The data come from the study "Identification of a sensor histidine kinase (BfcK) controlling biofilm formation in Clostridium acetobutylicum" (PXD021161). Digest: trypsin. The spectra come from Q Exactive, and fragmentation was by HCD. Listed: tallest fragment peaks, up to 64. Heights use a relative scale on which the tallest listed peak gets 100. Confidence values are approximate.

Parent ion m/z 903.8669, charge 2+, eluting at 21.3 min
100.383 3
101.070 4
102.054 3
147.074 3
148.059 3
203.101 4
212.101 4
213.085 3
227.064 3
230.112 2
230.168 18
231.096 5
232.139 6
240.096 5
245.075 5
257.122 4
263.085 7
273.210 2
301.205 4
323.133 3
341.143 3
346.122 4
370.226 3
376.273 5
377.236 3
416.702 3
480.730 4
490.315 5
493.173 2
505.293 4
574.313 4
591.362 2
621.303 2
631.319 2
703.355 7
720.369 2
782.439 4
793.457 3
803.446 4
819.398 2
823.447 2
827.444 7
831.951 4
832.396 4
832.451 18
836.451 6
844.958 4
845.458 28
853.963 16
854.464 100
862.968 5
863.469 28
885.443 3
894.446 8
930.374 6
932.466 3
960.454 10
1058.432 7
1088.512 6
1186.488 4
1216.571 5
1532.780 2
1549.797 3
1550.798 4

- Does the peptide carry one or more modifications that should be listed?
  Yes. The peptide carries the following: a TMT 6/10/11-plex tag on the N-terminus and phosphorylation on S3.

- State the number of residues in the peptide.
  The peptide has 12 residues.

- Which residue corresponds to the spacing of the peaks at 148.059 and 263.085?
  Measured gap 115.026 versus residue mass 115.027: a match to aspartate (D).

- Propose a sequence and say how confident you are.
  [+229.1629]-FQS[+79.9663]EEQQQTEDE (prob. 0.99)

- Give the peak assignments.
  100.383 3 unknown
101.070 4 Imm-Q
102.054 3 Imm-E
147.074 3 unknown
148.059 3 y1
203.101 4 unknown
212.101 4 unknown
213.085 3 unknown
227.064 3 unknown
230.112 2 unknown
230.168 18 tag ion
231.096 5 unknown
232.139 6 unknown
240.096 5 unknown
245.075 5 y2-H2O
257.122 4 unknown
263.085 7 y2
273.210 2 unknown
301.205 4 unknown
323.133 3 unknown
341.143 3 unknown
346.122 4 unknown
370.226 3 unknown
376.273 5 unknown
377.236 3 b1
416.702 3 unknown
480.730 4 unknown
490.315 5 unknown
493.173 2 y4
505.293 4 b2
574.313 4 b3-H3PO4
591.362 2 unknown
621.303 2 unknown
631.319 2 unknown
703.355 7 b4-H3PO4
720.369 2 unknown
782.439 4 unknown
793.457 3 unknown
803.446 4 unknown
819.398 2 unknown
823.447 2 unknown
827.444 7 unknown
831.951 4 unknown
832.396 4 b5-H3PO4
832.451 18 unknown
836.451 6 unknown
844.958 4 unknown
845.458 28 unknown
853.963 16 unknown
854.464 100 unknown
862.968 5 unknown
863.469 28 unknown
885.443 3 unknown
894.446 8 unknown
930.374 6 b5
932.466 3 unknown
960.454 10 b6-H3PO4
1058.432 7 b6
1088.512 6 b7-H3PO4
1186.488 4 b7
1216.571 5 b8-H3PO4
1532.780 2 unknown
1549.797 3 unknown
1550.798 4 unknown

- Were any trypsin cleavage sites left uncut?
  Zero missed sites.

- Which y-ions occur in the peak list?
  y1, y2 and y4.

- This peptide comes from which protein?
  Beta-casein (CSN2, P02666, Bos taurus), residues 48 to 59.

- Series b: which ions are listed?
  b1, b2, b5, b6 and b7.